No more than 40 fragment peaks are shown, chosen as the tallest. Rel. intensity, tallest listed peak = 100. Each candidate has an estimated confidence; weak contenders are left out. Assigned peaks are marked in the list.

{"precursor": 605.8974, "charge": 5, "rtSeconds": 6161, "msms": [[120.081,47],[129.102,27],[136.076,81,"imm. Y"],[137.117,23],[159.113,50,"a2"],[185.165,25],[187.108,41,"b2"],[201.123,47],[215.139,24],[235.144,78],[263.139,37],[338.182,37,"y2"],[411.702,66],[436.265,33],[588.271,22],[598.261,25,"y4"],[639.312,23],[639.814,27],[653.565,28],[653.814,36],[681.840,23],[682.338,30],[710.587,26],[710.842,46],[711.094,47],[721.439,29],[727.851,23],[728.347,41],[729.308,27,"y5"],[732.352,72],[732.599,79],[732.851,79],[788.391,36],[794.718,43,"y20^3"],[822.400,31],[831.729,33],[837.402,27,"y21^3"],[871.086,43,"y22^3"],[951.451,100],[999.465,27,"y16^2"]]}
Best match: VSDLTQAANKN[Deamidated]NDALRQAKQEMMEYR, 30%; or VSDLTQAANKNN[Deamidated]DALRQAKQEMMEYR, 25%; or VSDLTQAANKNNDALRQAKQ[Deamidated]EMMEYR, 15%; or VSDLTQAANKNNDALRQ[Deamidated]AKQEMMEYR, 15%
From protein: Desmin (DES, P17661)
Species: Homo sapiens

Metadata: Derived from Homo sapiens. The sample was digested using trypsin. The technique used to fragment the peptides was HCD.